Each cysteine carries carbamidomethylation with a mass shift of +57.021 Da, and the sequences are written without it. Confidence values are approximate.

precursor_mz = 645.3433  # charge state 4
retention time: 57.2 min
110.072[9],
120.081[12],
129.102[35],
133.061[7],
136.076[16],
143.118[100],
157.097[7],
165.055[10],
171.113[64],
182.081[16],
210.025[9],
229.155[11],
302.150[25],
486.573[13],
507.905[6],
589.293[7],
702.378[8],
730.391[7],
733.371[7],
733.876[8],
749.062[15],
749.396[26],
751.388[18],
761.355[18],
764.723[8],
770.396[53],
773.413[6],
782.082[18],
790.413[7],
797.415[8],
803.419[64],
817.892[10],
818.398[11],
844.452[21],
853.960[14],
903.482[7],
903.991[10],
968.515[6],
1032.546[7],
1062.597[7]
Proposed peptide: AVVGSTEEVKIGNKM[Oxidation]AKARQYPW
How sure: very likely, 90%
Monoisotopic mass: 2577.3373 Da
Mass error: +2.6 ppm
Backbone bonds with an ion: 7 of 22
Taxon: Homo sapiens
Neutral mass: 2577.344 Da
Fragment matches:
internal-VG-CO	129.102
imm. Y	136.076
a2	143.118
internal-VG	157.097
b2	171.113
y2	302.150
y12++	733.371
y12++ isotope	733.876
y19+++	751.388
y20+++	770.396
y21+++	803.419
y14++	853.960
y17++	1032.546

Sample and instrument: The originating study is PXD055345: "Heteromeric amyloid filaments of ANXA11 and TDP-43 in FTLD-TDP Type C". Sample origin: Homo sapiens. The sample: material: prefrontal cortex, sarkosyl-insoluble filament extract; clinical group: FTLD-TDP type C; extract: sarkosyl-insoluble, chymotrypsin digest; fraction: 4. Enzyme used for proteolysis: chymotrypsin. Instrument and fragmentation method: Q Exactive Plus, HCD.